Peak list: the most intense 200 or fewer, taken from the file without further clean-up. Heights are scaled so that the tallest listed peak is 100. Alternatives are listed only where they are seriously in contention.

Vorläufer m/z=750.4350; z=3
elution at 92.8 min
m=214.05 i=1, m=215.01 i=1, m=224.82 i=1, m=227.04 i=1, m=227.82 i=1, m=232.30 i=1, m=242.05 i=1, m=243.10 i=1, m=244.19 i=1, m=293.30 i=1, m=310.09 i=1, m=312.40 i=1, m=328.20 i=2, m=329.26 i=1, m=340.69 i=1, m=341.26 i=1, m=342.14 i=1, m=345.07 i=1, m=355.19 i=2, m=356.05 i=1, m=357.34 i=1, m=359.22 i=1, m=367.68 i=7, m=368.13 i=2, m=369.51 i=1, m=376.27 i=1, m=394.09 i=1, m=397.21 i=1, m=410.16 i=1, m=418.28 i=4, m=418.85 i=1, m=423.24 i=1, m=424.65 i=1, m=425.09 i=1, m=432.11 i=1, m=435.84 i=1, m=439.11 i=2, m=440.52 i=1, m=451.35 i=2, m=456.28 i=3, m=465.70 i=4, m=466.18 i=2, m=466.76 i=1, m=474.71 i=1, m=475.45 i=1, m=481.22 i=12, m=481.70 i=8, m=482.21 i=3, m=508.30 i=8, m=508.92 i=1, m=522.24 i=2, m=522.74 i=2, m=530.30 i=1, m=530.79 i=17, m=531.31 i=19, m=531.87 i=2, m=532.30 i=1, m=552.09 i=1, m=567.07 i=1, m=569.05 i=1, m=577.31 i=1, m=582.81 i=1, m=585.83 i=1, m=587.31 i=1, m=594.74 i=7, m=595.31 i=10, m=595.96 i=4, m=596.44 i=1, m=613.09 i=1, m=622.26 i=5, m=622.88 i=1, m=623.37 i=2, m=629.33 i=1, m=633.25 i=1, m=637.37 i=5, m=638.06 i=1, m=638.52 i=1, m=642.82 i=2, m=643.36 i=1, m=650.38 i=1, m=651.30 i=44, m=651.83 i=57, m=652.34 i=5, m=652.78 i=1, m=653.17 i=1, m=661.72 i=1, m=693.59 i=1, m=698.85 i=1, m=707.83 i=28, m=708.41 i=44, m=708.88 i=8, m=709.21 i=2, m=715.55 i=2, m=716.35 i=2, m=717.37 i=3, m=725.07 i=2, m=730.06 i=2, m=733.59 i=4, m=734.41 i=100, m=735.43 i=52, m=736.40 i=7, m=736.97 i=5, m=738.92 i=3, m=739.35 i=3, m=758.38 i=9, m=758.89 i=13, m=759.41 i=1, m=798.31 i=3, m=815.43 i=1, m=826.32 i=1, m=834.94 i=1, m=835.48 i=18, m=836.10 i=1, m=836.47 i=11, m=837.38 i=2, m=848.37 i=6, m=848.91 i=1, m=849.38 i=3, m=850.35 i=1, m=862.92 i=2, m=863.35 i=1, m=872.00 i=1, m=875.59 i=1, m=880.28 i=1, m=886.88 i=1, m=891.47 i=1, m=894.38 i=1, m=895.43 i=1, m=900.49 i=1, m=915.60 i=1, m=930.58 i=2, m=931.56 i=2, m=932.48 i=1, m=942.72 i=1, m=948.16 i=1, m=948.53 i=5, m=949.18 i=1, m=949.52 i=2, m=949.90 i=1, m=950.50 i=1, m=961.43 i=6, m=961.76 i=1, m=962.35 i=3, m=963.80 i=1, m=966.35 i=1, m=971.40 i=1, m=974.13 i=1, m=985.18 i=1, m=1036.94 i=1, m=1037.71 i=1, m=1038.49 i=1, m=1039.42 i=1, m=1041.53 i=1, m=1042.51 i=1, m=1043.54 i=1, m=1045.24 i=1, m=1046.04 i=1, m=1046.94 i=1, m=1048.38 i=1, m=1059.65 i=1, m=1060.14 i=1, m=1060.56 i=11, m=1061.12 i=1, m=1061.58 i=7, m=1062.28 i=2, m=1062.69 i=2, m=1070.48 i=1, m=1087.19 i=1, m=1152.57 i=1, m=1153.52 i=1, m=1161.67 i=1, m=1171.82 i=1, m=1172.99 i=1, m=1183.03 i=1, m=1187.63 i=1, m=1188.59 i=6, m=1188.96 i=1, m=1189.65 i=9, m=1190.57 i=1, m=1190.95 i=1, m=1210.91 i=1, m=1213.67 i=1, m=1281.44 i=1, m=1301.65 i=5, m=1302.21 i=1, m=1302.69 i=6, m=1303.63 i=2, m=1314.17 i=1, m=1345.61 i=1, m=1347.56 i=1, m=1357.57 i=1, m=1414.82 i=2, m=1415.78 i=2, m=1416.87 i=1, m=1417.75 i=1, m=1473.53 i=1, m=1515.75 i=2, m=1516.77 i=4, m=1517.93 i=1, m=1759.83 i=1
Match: (tmtpro)-STEPELVQLLTPEGK(tmtpro)
Assignment confidence: 99%
Other candidates: n/a
Mods: a TMTpro tag on the N-terminus and a TMTpro tag on K15
Formula: C88[13C]14H171N19[15N]4O32
Backbone bonds with an ion: 11 of 14
Protein match: Pyruvate dehydrogenase E1 component alpha subunit (KY5_4133, A0A291QBR9)
Location: 32-46
Taxon: Streptomyces formicae
Precursor neutral mass: 2248.283 Da
Order not shown by the fragments: S1-E3, P4-E5
Fragment annotation: y_4++ = 367.68, y_5++ = 418.28, y_1 = 451.35, b_6++ = 481.22, y_2 = 508.30, b_7++ = 530.79, y_7++ = 531.31, b_8++ = 594.74, b_3 = 622.26, y_3 = 637.37, b_9++ = 651.83, b_10++ = 707.83, y_4-NH3 = 717.37, y_4 = 734.41, y_4 isotope = 735.43, b_11++ = 758.89, y_5 = 835.48, b_5 = 848.37, y_6-H2O = 930.58, y_6-NH3 = 931.56, y_6-NH3 isotope = 932.48, y_6 = 948.53, b_6 = 961.43, b_7 = 1060.56, b_8 = 1188.59, y_8 = 1189.65, y_8 isotope = 1190.57, b_9 = 1301.65

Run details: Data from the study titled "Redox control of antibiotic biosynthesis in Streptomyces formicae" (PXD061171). The sample originates from Streptomyces formicae. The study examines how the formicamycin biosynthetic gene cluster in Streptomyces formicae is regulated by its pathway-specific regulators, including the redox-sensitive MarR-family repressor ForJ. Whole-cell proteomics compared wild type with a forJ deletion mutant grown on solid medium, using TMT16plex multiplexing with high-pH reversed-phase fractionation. Conditions of this sample: material: whole-cell biomass; medium: SFM agar; time: 5 days growth. Protein cleavage by trypsin. Note that the data were acquired on Orbitrap Eclipse with CID fragmentation. Fragment masses are of low resolution, good to about 0.5 m/z.